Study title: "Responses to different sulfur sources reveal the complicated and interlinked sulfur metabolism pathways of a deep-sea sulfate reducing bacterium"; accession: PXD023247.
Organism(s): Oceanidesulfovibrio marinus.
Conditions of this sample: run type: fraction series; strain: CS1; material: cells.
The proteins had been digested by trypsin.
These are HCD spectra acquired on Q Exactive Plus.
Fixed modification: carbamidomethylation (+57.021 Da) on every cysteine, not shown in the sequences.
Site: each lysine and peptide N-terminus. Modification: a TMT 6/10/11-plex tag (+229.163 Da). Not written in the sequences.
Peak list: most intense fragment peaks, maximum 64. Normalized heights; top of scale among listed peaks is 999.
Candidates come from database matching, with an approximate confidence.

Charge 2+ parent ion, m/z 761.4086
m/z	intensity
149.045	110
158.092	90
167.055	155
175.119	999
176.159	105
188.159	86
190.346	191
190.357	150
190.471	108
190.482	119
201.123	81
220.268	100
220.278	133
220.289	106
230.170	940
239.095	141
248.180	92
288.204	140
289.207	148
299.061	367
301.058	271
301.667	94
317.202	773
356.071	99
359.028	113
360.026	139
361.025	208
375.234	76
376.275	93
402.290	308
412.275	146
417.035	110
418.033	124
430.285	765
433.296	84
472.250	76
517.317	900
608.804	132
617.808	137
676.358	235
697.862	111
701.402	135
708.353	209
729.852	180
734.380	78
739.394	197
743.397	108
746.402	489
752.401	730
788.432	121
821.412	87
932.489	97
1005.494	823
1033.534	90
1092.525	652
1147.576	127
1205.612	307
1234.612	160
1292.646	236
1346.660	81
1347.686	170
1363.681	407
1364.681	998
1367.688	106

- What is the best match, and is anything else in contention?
  SISPSSSGTNSIR, probability 99%

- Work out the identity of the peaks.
  y1-NH3 at 158.092, y1 at 175.119, int IS at 201.123, whole tag at 230.170, y2 at 288.204, a1 at 289.207, b1 at 317.202, y3 at 375.234, a2 at 402.290, b2-H2O at 412.275, b2 at 430.285, y4-NH3 at 472.250, b3 at 517.317, b5 at 701.402, y7 at 734.380, prec-H2O++ at 752.401, b6 at 788.432, y8 at 821.412, b8 at 932.489, y10 at 1005.494, b9 at 1033.534, y11 at 1092.525, b10 at 1147.576, y12 at 1205.612, b11 at 1234.612, b12 at 1347.686

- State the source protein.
  Outer membrane protein beta-barrel domain-containing protein (DQK91_20350, A0A6P1ZB64), residues 316 to 328 (not unique: other genes encoding it, 1).

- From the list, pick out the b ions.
  b1, b2, b3, b5, b6, b8, b9, b10, b11 and b12.

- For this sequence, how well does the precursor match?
  With a calculated m/z of 761.4071, the error comes to +1.9 ppm.